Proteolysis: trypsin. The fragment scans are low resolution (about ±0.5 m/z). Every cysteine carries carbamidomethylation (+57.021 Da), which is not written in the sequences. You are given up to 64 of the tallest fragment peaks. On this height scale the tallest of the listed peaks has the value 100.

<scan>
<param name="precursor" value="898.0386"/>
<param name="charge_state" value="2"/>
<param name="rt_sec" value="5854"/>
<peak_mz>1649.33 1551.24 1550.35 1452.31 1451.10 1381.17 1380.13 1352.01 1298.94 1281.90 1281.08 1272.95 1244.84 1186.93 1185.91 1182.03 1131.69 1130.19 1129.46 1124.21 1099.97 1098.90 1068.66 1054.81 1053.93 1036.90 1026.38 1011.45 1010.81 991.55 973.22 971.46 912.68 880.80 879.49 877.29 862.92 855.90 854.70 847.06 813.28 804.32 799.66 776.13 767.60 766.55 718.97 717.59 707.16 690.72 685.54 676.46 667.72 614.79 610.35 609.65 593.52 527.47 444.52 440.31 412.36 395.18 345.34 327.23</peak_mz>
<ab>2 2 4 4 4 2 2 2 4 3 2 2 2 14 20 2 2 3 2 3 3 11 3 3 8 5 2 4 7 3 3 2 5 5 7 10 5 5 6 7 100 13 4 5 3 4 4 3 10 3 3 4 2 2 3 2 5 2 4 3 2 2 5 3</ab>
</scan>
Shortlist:
1) GLPDNISSVLNKLVVVK [very strong]
Mods: none | Molecular formula: C81H143N21O24 | Monoisotopic mass: 1794.0615 Da | Error: +0.6 ppm | Matched intensity: 57% | Backbone bonds with an ion: 10 of 16 | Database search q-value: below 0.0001 | Measured neutral mass: 1794.063 Da
Fragment matches:
y3 +VVK	345.34
y4 +V	444.52
y6 +KL	685.54
y7 +N	799.66
y8 +L	912.68
y10 +SV	1098.90
y11 +S	1185.91
y12 +I	1298.94
y13 2+ +N	707.16
y15 2+ +PD	813.28
b6	610.35
b13	1352.01
b14 +V	1451.10
y12-NH3	1281.90
y15-H2O 2+	804.32
b8-H2O	766.55
y10 isotope	1099.97
y11 isotope	1186.93